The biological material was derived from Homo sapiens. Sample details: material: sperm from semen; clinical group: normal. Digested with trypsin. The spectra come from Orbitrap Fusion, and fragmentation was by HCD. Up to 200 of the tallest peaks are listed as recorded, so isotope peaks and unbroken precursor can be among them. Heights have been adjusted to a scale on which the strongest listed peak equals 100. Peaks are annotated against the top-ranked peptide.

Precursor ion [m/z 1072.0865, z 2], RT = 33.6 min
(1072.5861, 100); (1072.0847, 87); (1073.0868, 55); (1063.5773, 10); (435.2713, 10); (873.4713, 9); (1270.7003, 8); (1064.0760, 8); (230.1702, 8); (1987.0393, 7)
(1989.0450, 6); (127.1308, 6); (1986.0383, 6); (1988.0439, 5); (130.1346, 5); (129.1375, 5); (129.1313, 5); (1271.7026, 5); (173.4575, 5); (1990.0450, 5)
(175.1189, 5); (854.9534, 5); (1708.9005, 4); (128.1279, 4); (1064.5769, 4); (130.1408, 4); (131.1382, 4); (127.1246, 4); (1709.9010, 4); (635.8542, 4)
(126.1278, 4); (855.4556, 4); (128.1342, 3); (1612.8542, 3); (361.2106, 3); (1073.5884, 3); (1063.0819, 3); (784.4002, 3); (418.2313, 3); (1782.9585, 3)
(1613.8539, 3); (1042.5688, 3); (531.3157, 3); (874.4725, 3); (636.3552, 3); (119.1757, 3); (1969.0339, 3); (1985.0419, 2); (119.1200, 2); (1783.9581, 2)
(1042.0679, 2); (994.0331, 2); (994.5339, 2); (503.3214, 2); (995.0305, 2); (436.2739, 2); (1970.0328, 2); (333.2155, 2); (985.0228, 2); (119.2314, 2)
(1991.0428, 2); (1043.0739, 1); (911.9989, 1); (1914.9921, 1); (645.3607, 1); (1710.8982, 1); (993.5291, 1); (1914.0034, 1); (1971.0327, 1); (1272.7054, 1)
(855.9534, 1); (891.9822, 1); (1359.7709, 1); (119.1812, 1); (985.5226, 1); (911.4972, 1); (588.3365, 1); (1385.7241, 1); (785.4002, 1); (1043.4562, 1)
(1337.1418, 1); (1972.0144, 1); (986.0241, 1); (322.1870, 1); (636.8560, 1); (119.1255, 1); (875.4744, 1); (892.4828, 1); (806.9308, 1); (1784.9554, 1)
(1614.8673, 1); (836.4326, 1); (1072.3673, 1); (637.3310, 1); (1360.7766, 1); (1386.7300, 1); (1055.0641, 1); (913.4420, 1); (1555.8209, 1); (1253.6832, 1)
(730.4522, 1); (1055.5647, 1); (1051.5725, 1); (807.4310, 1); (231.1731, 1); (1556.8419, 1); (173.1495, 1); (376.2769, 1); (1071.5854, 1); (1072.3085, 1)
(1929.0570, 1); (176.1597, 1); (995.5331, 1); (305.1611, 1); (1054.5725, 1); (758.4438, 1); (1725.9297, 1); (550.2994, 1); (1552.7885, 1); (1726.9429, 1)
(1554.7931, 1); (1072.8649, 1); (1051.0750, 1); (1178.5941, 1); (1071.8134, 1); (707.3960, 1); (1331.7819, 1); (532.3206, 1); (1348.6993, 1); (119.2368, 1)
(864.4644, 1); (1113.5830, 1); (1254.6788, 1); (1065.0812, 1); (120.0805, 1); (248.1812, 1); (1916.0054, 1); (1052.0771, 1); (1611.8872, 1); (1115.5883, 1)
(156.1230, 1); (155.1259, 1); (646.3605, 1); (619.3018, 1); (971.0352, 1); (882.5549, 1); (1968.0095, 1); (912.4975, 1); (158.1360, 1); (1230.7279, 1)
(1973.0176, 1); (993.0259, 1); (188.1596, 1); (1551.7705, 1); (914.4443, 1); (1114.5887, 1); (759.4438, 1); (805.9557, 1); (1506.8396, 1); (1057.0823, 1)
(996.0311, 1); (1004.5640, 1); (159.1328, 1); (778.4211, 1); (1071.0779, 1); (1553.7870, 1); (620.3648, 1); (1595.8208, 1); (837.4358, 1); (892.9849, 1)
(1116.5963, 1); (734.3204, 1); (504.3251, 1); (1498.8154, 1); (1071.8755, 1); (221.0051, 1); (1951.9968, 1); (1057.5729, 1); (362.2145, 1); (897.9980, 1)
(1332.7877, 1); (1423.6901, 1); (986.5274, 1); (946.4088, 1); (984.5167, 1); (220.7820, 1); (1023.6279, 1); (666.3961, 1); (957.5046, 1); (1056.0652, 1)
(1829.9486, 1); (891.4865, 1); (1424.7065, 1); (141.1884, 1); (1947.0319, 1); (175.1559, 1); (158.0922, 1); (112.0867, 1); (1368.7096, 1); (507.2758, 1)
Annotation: 112.0867 (imm(R-NH3)) | 120.0805 (imm(F)) | 126.1278 (tag reporter) | 127.1246 (tag reporter) | 127.1308 (tag reporter) | 128.1279 (tag reporter) | 128.1342 (tag reporter) | 129.1313 (tag reporter) | 129.1375 (tag reporter) | 130.1346 (tag reporter) | 130.1408 (tag reporter) | 131.1382 (tag reporter) | 158.0922 (y1-NH3+) | 175.1189 (y1+) | 230.1702 (intact tag) | 231.1731 (intact tag isotope) | 305.1611 (y2-NH3+) | 322.1870 (y2+) | 333.2155 (a1+) | 361.2106 (b1+) | 362.2145 (b1+ isotope) | 418.2313 (b2+) | 435.2713 (y3+) | 436.2739 (y3+ isotope) | 503.3214 (a3+) | 504.3251 (a3+ isotope) | 531.3157 (b3+) | 532.3206 (b3+ isotope) | 550.2994 (y4+) | 588.3365 (b4+) | 635.8542 (y8++) | 636.3552 (y8++ isotope) | 636.8560 (y8++ 2nd isotope) | 637.3310 (y5+) | 645.3607 (b5+) | 646.3605 (b5+ isotope) | 730.4522 (a6+) | 758.4438 (b6+) | 759.4438 (b6+ isotope) | 778.4211 (y11++) | 784.4002 (y6+) | 785.4002 (y6+ isotope) | 806.9308 (y12++) | 807.4310 (y12++ isotope) | 854.9534 (b12++) | 855.4556 (b12++ isotope) | 855.9534 (b12++ 2nd isotope) | 873.4713 (b7+) | 874.4725 (b7+ isotope) | 875.4744 (b7+ 2nd isotope) | 891.9822 (y14++) | 892.4828 (y14++ isotope) | 892.9849 (y14++ 2nd isotope) | 911.4972 (b13++) | 911.9989 (b13++ isotope) | 912.4975 (b13++ 2nd isotope) | 913.4420 (y7+) | 914.4443 (y7+ isotope) | 985.0228 (b14++) | 985.5226 (b14++ isotope) | 986.0241 (b14++ 2nd isotope) | 986.5274 (b14++ 3rd isotope) | 1063.0819 (precursor-H2O++) | 1063.5773 (precursor-NH3++) | 1064.0760 (precursor-NH3++ isotope) | 1064.5769 (precursor-NH3++ 2nd isotope) | 1065.0812 (precursor-NH3++ 3rd isotope) | 1072.0847 (precursor++) | 1072.5861 (precursor++ isotope) | 1073.0868 (precursor++ 2nd isotope) | 1073.5884 (precursor++ 3rd isotope) | 1230.7279 (b8+) | 1253.6832 (y8-NH3+) | 1254.6788 (y8-NH3+ isotope) | 1270.7003 (y8+) | 1271.7026 (y8+ isotope) | 1272.7054 (y8+ 2nd isotope) | 1331.7819 (a9+) | 1332.7877 (a9+ isotope) | 1359.7709 (b9+) | 1360.7766 (b9+ isotope) | 1368.7096 (y9-NH3+) | 1385.7241 (y9+) | 1386.7300 (y9+ isotope) | 1498.8154 (y10+) | 1506.8396 (b10+) | 1555.8209 (y11+) | 1595.8208 (y12-NH3+) | 1612.8542 (y12+) | 1613.8539 (y12+ isotope) | 1614.8673 (y12+ 2nd isotope) | 1708.9005 (b12+) | 1709.9010 (b12+ isotope) | 1710.8982 (b12+ 2nd isotope) | 1725.9297 (y13+) | 1726.9429 (y13+ isotope) | 1782.9585 (y14+) | 1783.9581 (y14+ isotope) | 1784.9554 (y14+ 2nd isotope)
Best match: (+229.16)-MGIGGLDK(+229.16)EFSDIFR (prob. 99%)
Calculated mass: 2142.1549 Da
Precursor neutral mass: 2142.158 Da